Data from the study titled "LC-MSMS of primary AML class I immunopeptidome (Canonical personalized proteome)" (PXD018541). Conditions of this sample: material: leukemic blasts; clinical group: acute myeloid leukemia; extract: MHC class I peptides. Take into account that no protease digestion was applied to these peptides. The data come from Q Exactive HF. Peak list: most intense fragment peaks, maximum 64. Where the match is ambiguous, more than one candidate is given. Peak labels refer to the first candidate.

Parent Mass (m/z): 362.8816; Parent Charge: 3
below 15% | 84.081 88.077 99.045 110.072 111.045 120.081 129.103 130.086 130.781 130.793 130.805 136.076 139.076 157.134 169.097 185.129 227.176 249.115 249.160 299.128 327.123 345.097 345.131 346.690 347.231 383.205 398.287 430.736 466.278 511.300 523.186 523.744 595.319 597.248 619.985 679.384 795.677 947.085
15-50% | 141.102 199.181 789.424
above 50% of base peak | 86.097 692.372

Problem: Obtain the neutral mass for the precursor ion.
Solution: 1085.623 Da = 3 × (m/z − 1.00728).

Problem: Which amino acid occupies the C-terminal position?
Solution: Tyrosine (Y)

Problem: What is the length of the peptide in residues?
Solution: The peptide has 9 residues.

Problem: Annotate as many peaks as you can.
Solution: 466.278: y3 +RKY | 595.319: y4 +E | 692.372: y5 +P | 346.690: y5++ | 789.424: y6 +P | 430.736: y7++ +A | 227.176: b2 +II | 199.181: a2 | 141.102: internal AP-CO | 157.134: internal IA-CO | 169.097: internal AP | 185.129: internal IA | 383.205: internal PER | 511.300: internal PERK | 84.081: immonium K-NH3 | 86.097: immonium L/I | 136.076: immonium Y

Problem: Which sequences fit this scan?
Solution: IIAPPERKY
Estimated probability: 0.99

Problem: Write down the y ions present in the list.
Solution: y3, y4, y5, y6 and y7.

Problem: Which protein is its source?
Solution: Actin, cytoplasmic 2 (ACTG1, P63261), residues 329 to 337 (other genes whose proteins hold it: 6).

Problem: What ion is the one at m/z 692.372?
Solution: The ion y5 accounts for m/z 692.372: the last 5 residues (PERKY), charge 1+.